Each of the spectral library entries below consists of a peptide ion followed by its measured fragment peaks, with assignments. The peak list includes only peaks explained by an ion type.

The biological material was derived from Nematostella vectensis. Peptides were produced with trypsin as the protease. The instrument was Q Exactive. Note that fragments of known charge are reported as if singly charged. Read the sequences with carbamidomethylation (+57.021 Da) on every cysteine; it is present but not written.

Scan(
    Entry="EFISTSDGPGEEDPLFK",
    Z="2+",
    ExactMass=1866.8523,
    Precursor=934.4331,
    peak_list=[(129.102,18,"y1-H2O+"),(130.086,4,"y1-NH3+"),(147.113,18,"y1+"),(201.123,6,"IS internal"),(249.123,44,"a2+"),(259.108,15,"b2-H2O+"),(277.118,65,"b2+"),(294.181,17,"y2+"),(372.192,18,"b3-H2O+"),(390.207,15,"b3+"),(459.224,8,"b4-H2O+"),(477.234,5,"b4+"),(504.317,100,"y4+"),(528.194,7,"PGEED internal"),(619.340,6,"y5+"),(1031.503,36,"y9+"),(1088.523,66,"y10+"),(1203.544,19,"y11+"),(1290.590,38,"y12+"),(1391.636,12,"y13+"),(1478.674,20,"y14+")]
)
Conf.: near certain

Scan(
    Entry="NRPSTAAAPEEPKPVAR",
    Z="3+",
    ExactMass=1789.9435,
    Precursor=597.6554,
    peak_list=[(175.119,2,"y1+"),(199.108,4,"PE-CO internal"),(226.155,4,"PK internal"),(227.102,10,"PE internal"),(254.125,4,"b2-NH3+"),(271.150,1,"b2+"),(305.158,2,"b6-H2O++"),(349.681,4,"b7++"),(356.144,6,"PEE internal"),(385.201,2,"b8++"),(442.277,12,"y4+"),(502.776,2,"y9-H2O++"),(547.302,2,"y10++"),(556.280,1,"b5+"),(591.983,2,"precursor-NH3+++"),(627.322,2,"b6+"),(667.424,33,"y6+"),(698.354,14,"b7+"),(741.400,8,"a8+"),(769.394,28,"b8+"),(778.454,8,"y7-H2O+"),(796.469,4,"y7+"),(925.505,2,"y8+"),(995.488,5,"b10+"),(1022.562,42,"y9+"),(1124.539,7,"b11+"),(1790.951,100,"precursor+")]
)
Conf.: near certain

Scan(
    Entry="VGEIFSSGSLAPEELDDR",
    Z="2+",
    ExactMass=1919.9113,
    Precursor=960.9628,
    peak_list=[(157.097,17,"b2+"),(175.119,27,"y1+"),(187.072,4,"GE internal"),(243.135,4,"EI internal"),(286.139,48,"b3+"),(290.145,25,"y2+"),(300.156,23,"GEI internal"),(371.228,8,"a4+"),(399.223,13,"b4+"),(647.302,4,"y5+"),(846.399,3,"b9-H2O+"),(873.394,100,"y7+"),(944.428,51,"y8+"),(1057.517,23,"y9+"),(1144.548,17,"y10+"),(1201.574,39,"y11+"),(1288.600,33,"y12+"),(1375.633,63,"y13+"),(1522.700,44,"y14+")]
)
Conf.: near certain

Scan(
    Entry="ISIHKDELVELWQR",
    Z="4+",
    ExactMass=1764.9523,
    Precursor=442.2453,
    peak_list=[(159.092,72,"imm(W)"),(173.129,13,"a2+"),(175.119,30,"y1+"),(201.124,10,"b2+"),(236.618,15,"y3-NH3++"),(245.132,10,"y3++"),(286.151,20,"y2-NH3+"),(303.177,75,"y2+"),(451.267,6,"b4+"),(489.257,100,"y3+"),(579.361,6,"b5+"),(602.341,29,"y4+"),(713.371,11,"y5-H2O+"),(731.380,13,"y5+"),(823.430,23,"b7+"),(908.520,19,"a8+"),(918.502,5,"b8-H2O+"),(936.514,31,"b8+"),(1007.589,29,"a9+"),(1035.585,12,"b9+"),(1136.631,9,"a10+"),(1164.621,13,"b10+")]
)
Conf.: near certain